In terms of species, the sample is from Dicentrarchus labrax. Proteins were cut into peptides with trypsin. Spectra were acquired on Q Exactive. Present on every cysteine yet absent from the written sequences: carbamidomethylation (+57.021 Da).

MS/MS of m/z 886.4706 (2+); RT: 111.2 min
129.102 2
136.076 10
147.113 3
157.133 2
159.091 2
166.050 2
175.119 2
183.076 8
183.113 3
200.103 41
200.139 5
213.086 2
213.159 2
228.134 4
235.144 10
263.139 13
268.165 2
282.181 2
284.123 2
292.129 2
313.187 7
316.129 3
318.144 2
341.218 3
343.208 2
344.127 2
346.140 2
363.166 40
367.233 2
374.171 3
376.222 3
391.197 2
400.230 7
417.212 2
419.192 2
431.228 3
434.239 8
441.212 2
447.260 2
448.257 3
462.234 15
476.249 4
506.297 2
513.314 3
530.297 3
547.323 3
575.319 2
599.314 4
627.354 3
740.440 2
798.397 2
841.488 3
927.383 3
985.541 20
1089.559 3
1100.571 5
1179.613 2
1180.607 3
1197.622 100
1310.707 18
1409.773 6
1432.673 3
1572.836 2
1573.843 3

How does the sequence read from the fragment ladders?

The precursor appears at m/z 886.4706 with charge 2+; its neutral mass is 1770.927 Da.

The y ions, taken from the C-terminus, build up from water plus a proton (19.018):
y1 175.119: +156.101 = R
y3 343.208: +168.089 = maybe A + P; order not shown
y4 400.230: +57.022 = G
y5 513.314: +113.084 = L/I
y6 627.354: +114.040 = N
y7 740.440: +113.086 = L/I
y8 841.488: +101.048 = T
y10 985.541: +144.053 = maybe G + S; order not shown
y11 1100.571: +115.030 = D
y12 1197.622: +97.051 = P
y13 1310.707: +113.085 = L/I
y14 1409.773: +99.066 = V
y15 1572.836: +163.063 = Y
Intact peptide (MH+) less the final y ion: 199.10 = maybe A + Q; order not shown

We read the b series from the N-terminus, starting from a proton (1.007):
b2 200.103: +199.096 = maybe A + Q; order not shown
b3 363.166: +163.063 = Y
b4 462.234: +99.068 = V
b5 575.319: +113.085 = L/I

So far the sequence reads (199.096 Da)YVLPD(144.053 Da)TLNLG(168.089 Da)R, with masses in place of the unread parts. L stands for leucine or isoleucine, which have the same mass.

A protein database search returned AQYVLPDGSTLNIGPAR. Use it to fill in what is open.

The gap of 199.096 is AQ, calculated 199.096.
The gap of 144.053 is GS, calculated 144.053.
The gap of 168.089 is PA, calculated 168.090.
The peptide's calculated mass is 1770.926 Da.

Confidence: 99%
Peak assignments: imm. Y = 136.076; y1 = 175.119; b2-NH3 = 183.076; b2 = 200.103; int. LN-CO = 200.139; int. PD = 213.086; int. VL = 213.159; int. LN = 228.134; int. YV-CO = 235.144; int. YV = 263.139; int. IGP = 268.165; int. QY = 292.129; int. LNI = 341.218; y3 = 343.208; b3-NH3 = 346.140; b3 = 363.166; int. YVL = 376.222; int. QYV = 391.197; y4 = 400.230; a4 = 434.239; b4 = 462.234; y5 = 513.314; a5 = 547.323; b5 = 575.319; y12^2 = 599.314; y6 = 627.354; y7 = 740.440; y8 = 841.488; y10 = 985.541; y11 = 1100.571; y12-H2O = 1179.613; y12-H2O M+1 = 1180.607; y12 = 1197.622; y13 = 1310.707; y14 = 1409.773; y15 = 1572.836; y15 M+1 = 1573.843